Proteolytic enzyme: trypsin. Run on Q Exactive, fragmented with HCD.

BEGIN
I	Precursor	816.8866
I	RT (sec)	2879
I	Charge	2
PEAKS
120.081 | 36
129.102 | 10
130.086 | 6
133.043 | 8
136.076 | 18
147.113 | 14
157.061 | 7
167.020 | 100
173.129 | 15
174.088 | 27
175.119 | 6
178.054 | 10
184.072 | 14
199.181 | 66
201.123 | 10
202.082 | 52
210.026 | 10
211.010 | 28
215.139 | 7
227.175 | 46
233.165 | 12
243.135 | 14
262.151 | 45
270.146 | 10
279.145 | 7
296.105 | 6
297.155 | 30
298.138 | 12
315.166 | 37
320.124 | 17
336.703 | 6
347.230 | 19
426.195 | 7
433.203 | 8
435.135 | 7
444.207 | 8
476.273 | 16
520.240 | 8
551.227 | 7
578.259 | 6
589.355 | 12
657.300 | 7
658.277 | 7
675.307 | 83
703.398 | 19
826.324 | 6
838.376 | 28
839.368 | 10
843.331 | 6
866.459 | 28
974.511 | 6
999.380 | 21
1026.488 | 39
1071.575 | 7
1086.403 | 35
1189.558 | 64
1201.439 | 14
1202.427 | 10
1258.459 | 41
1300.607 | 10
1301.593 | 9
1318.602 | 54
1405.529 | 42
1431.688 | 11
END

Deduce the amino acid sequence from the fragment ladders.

The precursor sits at m/z 816.8866 with charge 2+, so the neutral mass is 1631.759 Da.

Reading the y ions from the C-terminus, with water plus a proton (19.018) as the start:
y1 147.113: +128.095 = K
y3 347.230: +200.117 = a gap, perhaps L/I + S, or T + V
y4 476.273: +129.043 = E
y5 589.355: +113.082 = L/I
y6 703.398: +114.043 = N
y7 866.459: +163.061 = Y
y8 1026.488: +160.029 = C(+57.02)
y9 1189.558: +163.070 = Y
y10 1318.602: +129.044 = E
y11 1431.688: +113.086 = L/I
Mass difference, last y ion to MH+: 201.08 = a gap, perhaps N + S

From the N-terminus, the b series, with one proton (1.007) as its origin:
b2 202.082: +201.075 = a gap, perhaps N + S
b3 315.166: +113.084 = L/I
b4 444.207: +129.041 = E

The steps fix [201.075]LEYC(+57.02)YNLE[200.117]K, where a mass stands for residues that they leave open. I and L are not distinguished.

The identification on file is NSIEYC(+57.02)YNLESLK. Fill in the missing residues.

NS accounts for the 201.075 gap (calc. 201.075).
SL accounts for the 200.117 gap (calc. 200.116).
Its calculated mass is 1631.750 Da, and the precursor gives 1631.759.

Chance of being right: 90%
What each peak is: 129.102 is y(1)-H2O+ | 130.086 is y(1)-NH3+ | 133.043 is immonium C(cam) | 136.076 is immonium Y | 147.113 is y(1)+ | 174.088 is a(2)+ | 184.072 is b(2)-H2O+ | 202.082 is b(2)+ | 297.155 is b(3)-H2O+ | 298.138 is b(3)-NH3+ | 315.166 is b(3)+ | 347.230 is y(3)+ | 426.195 is b(4)-H2O+ | 444.207 is b(4)+ | 476.273 is y(4)+ | 520.240 is int YNLE | 551.227 is int C(+57.02)YNL | 589.355 is y(5)+ | 703.398 is y(6)+ | 866.459 is y(7)+ | 1026.488 is y(8)+ | 1189.558 is y(9)+ | 1318.602 is y(10)+ | 1431.688 is y(11)+